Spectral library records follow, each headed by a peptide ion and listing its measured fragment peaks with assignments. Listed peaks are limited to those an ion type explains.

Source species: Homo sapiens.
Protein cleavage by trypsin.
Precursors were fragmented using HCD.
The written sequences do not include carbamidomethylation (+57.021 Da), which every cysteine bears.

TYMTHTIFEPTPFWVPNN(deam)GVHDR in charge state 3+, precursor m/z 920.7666
```text
    m=104.053 h=6 imm M
    m=110.072 h=10 imm H
    m=120.081 h=20 imm F
    m=136.076 h=12 imm Y
    m=159.091 h=42 imm W
    m=169.133 h=6 VP-CO internal
    m=171.113 h=4 PT-CO internal
    m=175.119 h=16 y1
    m=197.128 h=12 VP internal
    m=199.107 h=5 PT internal
    m=212.103 h=8 PN internal
    m=217.134 h=16 PF-CO internal
    m=237.123 h=6 a2
    m=245.128 h=17 PF internal
    m=431.207 h=18 PFW internal
    m=455.213 h=25 y8^2+
    m=530.274 h=7 PFWV internal
    m=583.295 h=36 y5
    m=698.319 h=22 y6
    m=812.366 h=9 y7
    m=830.385 h=7 b7-H2O
    m=848.392 h=10 b7
    m=892.388 h=8 y8-NH3
    m=909.417 h=100 y8
    m=995.462 h=8 b8
    m=1008.486 h=12 y9
    m=1124.507 h=21 b9
    m=1194.566 h=8 y10
    m=1304.606 h=8 b11-H2O
    m=1322.601 h=8 b11
    m=1566.732 h=5 b13
```
Probability correct: 99%

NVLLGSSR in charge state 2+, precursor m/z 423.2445
```text
    m=175.120 h=8 y1
    m=185.165 h=2 VL-CO internal
    m=186.124 h=70 a2
    m=199.181 h=4 LL-CO internal
    m=213.160 h=2 VL internal
    m=214.119 h=31 b2
    m=227.176 h=2 LL internal
    m=245.124 h=2 y2-NH3
    m=299.209 h=2 a3
    m=309.192 h=2 b3-H2O
    m=310.176 h=2 b3-NH3
    m=327.203 h=16 b3
    m=332.156 h=1 y3-NH3
    m=349.184 h=2 y3
    m=388.195 h=2 y4-H2O
    m=389.179 h=3 y4-NH3
    m=406.206 h=43 y4
    m=501.277 h=1 y5-H2O
    m=502.268 h=2 y5-NH3
    m=519.290 h=55 y5
    m=614.365 h=2 y6-H2O
    m=632.375 h=100 y6
```
Probability correct: 99%